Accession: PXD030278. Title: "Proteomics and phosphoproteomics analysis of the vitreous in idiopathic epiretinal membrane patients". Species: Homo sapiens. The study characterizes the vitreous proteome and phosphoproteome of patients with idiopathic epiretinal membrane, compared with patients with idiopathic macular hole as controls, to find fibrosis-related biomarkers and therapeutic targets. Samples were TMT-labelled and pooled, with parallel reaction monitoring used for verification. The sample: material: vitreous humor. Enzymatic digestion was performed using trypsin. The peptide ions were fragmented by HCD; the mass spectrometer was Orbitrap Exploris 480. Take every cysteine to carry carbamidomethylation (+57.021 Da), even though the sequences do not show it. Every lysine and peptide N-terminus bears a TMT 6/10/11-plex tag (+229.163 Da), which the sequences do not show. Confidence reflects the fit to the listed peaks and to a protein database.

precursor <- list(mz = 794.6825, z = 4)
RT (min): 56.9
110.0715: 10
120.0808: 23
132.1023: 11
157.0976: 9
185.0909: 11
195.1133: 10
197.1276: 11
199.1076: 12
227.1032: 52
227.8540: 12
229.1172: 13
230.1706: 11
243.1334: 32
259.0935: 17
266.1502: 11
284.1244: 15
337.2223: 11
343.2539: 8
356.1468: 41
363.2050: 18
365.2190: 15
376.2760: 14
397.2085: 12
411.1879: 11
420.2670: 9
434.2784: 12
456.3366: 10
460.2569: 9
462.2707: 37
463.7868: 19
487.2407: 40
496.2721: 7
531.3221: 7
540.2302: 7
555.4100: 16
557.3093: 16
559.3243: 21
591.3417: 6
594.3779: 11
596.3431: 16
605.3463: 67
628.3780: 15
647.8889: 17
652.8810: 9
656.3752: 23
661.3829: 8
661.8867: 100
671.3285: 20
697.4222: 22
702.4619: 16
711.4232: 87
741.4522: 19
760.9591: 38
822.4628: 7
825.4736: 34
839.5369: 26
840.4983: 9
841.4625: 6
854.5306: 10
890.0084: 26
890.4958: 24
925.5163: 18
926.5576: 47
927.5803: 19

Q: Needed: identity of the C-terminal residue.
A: Leucine or isoleucine [L/I].

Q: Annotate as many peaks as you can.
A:
mz,ion
661.8867,b10²⁺
711.4232,b11²⁺
605.3463,b9²⁺
227.1032,int. PE
926.5576,b6
356.1468,int. PEE
487.2407,y4
760.9591,b12²⁺
462.2707,int. PPPAV
825.4736,b13²⁺
243.1334,y2-H2O
839.5369,b5
890.0084,b14²⁺
120.0808,imm. F
559.3243,int. PPPPAV
671.3285,y6
463.7868,b6²⁺
363.2050,int. APPP
925.5163,b15²⁺
259.0935,int. EE
557.3093,int. PPPPPA
555.4100,b3
596.3431,b9-H2O²⁺
702.4619,b4
365.2190,int. PPAV
284.1244,int. PGE
229.1172,int. VE
199.1076,int. PE-CO
397.2085,int. PGEL
197.1276,int. VP
230.1706,tag ion
132.1023,y1
185.0909,int. SP
411.1879,int. PSPE
266.1502,int. APP
195.1133,int. PP
456.3366,b2
110.0715,imm. H
460.2569,int. PPPPA
420.2670,b5²⁺
157.0976,int. SP-CO
652.8810,b10-H2O²⁺
343.2539,b1
540.2302,int. PSPEE

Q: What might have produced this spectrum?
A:
* LLVFHSPGELVVEEAPPPPPAVPSPEEL, probability 99%